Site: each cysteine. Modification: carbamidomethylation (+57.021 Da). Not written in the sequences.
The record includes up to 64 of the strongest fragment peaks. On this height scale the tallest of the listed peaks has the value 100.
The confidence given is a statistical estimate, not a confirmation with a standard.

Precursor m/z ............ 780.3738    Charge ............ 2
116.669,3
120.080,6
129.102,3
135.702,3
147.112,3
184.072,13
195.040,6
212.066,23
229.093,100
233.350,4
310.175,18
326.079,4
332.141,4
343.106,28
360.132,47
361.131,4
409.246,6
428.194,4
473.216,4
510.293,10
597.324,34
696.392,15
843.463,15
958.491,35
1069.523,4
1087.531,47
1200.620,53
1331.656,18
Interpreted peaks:
147.112 y1 +K
310.175 y2 +Y
409.246 y3 +V
510.293 y4 +T
597.324 y5 +S
696.392 y6 +V
843.463 y7 +F
958.491 y8 +D
1087.531 y9 +E
1200.620 y10 +L
1331.656 y11 +M
229.093 b2 +NN
360.132 b3 +M
473.216 b4 +L
129.102 y1-H2O
1069.523 y9-H2O
212.066 b2-NH3
343.106 b3-NH3
332.141 a3
120.080 F immonium
Suggested sequence: NNMLEDFVSTVYK
Confidence: confident
Calculated monoisotopic mass: 1558.7337 Da
Precursor mass error: -0.4 ppm
Cleavages seen: 11 of 12
Protein: Importin N-terminal domain-containing protein (NEZAVI_LOCUS1864, A0A9P0H2X1)
Position in protein: 382-394
Protein's organism: Nezara viridula
Observed mass: 1558.733 Da
Residues whose order the peaks leave open: none

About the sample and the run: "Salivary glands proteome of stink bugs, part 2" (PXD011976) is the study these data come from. Species of origin: Nezara viridula. The protease here was trypsin. Acquisition instrument: Q Exactive Plus.